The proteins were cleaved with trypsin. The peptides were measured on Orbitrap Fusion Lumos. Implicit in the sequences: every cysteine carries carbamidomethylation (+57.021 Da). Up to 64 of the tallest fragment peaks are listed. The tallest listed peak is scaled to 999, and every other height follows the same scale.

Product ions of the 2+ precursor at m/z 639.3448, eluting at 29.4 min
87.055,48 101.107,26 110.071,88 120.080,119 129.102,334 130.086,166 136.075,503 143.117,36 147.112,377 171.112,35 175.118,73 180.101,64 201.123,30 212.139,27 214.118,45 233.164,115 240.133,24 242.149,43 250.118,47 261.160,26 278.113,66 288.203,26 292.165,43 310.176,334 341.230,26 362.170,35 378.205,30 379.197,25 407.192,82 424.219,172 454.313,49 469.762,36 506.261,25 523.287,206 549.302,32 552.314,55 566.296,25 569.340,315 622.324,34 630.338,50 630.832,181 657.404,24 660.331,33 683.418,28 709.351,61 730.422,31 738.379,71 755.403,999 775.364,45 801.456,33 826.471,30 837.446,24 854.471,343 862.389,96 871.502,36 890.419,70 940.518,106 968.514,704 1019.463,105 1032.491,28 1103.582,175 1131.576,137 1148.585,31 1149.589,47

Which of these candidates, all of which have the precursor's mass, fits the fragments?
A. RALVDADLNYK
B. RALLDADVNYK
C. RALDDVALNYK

The answer is RALLDADVNYK, option B.

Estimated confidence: 99%
Explained peaks:
87.055: immonium N
101.107: immonium K
129.102: y1-H2O
130.086: y1-NH3
136.075: immonium Y
147.112: y1
214.118: internal-VN
250.118: internal-NY-CO
278.113: internal-NY
292.165: y2-H2O
310.176: y2
341.230: b3
378.205: b7^2+
407.192: y3-NH3
424.219: y3
454.313: b4
506.261: y4-NH3
523.287: y4
552.314: b5-NH3
566.296: b10^2+
569.340: b5
630.338: precursor-H2O^2+
630.832: precursor-NH3^2+
709.351: y6
738.379: b7-NH3
755.403: b7
837.446: b8-NH3
854.471: b8
940.518: a9
968.514: b9
1103.582: a10
1131.576: b10